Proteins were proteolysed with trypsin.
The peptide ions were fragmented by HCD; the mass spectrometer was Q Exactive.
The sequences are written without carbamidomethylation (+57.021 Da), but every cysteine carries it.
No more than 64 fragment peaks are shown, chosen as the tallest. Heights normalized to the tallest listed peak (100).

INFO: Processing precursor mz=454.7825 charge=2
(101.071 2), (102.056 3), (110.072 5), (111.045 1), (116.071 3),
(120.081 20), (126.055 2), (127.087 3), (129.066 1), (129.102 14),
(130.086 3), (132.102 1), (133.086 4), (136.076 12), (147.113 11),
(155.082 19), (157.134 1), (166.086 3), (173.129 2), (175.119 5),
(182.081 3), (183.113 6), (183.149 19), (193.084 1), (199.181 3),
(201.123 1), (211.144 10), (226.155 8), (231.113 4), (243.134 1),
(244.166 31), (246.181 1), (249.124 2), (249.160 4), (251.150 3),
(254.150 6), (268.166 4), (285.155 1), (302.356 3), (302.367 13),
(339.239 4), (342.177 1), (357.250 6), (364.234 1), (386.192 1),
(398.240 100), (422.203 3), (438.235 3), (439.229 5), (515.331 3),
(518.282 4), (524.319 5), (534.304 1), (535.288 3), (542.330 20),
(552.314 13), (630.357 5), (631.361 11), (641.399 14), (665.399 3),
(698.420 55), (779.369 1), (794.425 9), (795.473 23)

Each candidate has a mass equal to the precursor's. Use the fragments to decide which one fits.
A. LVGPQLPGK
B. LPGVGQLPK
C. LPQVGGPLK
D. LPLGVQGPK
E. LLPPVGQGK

Answer: B
Per candidate, the matched b and y ions number 4 for A, 12 for B, 7 for C, 7 for D and 3 for E.

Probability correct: 0.99
Marked peaks: immonium Q at 101.071 | int. PG-CO at 127.087 | y(1)-H2O at 129.102 | y(1)-NH3 at 130.086 | y(1) at 147.113 | int. PG at 155.082 | a(2) at 183.149 | b(2) at 211.144 | y(2)-H2O at 226.155 | y(2) at 244.166 | int. PGV at 254.150 | b(3) at 268.166 | int. VGQ at 285.155 | y(3)-H2O at 339.239 | int. GVGQ at 342.177 | y(3) at 357.250 | y(8)^2+ at 398.240 | int. PGVGQ at 439.229 | a(6) at 524.319 | b(6)-H2O at 534.304 | b(6)-NH3 at 535.288 | y(5) at 542.330 | b(6) at 552.314 | y(6) at 641.399 | b(7) at 665.399 | y(7) at 698.420 | y(8) at 795.473